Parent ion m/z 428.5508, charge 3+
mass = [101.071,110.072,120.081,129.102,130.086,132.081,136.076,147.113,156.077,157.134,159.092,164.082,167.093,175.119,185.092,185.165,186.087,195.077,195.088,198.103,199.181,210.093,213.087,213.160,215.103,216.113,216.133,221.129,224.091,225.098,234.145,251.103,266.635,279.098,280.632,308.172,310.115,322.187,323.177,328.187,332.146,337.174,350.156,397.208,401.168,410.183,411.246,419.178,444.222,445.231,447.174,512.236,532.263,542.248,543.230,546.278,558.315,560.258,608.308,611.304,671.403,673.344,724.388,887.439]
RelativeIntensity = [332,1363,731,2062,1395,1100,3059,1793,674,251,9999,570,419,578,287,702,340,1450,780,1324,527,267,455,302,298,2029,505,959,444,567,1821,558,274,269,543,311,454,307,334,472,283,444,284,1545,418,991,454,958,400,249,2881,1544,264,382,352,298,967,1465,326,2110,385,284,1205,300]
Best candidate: N[Deamidated]HGHILVDYSK [0.99]
PTMs: deamidation on N1 | Molecular formula: C57H86N16O18 | Theoretical neutral mass: 1282.6306 Da | Precursor error: -0.0 ppm | From protein: Glucose-6-phosphate isomerase (GPI, P06744) | Position in protein: 47-57 | Protein's organism: Homo sapiens | Observed mass: 1282.631 Da
Explained peaks: 147.113 is y_1+ +K | 234.145 is y_2+ +S | 397.208 is y_3+ +Y | 512.236 is y_4+ +D | 611.304 is y_5+ +V | 724.388 is y_6+ +L | 310.115 is b_3+ +N[Deamidated]HG | 447.174 is b_4+ +H | 224.091 is b_4++ | 560.258 is b_5+ +I | 280.632 is b_5++ | 673.344 is b_6+ +L | 337.174 is b_6++ | 887.439 is b_8+ +VD | 444.222 is b_8++ | 129.102 is y_1-H2O+ | 130.086 is y_1-NH3+ | 216.133 is y_2-H2O+ | 542.248 is b_5-H2O+ | 543.230 is b_5-NH3+ | 225.098 is a_2+ | 419.178 is a_4+ | 532.263 is a_5+ | 167.093 is int HG-CO | 185.165 is int LV-CO | 195.088 is int HG | 213.160 is int LV | 215.103 is int VD | 251.103 is int YS | 279.098 is int DY | 308.172 is int GHI | 328.187 is int LVD | 332.146 is int HGH | 445.231 is int HGHI | 110.072 is imm H | 136.076 is imm Y

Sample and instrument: This sample is of Homo sapiens origin. Recorded for this sample: material: saliva; clinical group: healthy; fraction: 1. Fragmentation method: HCD.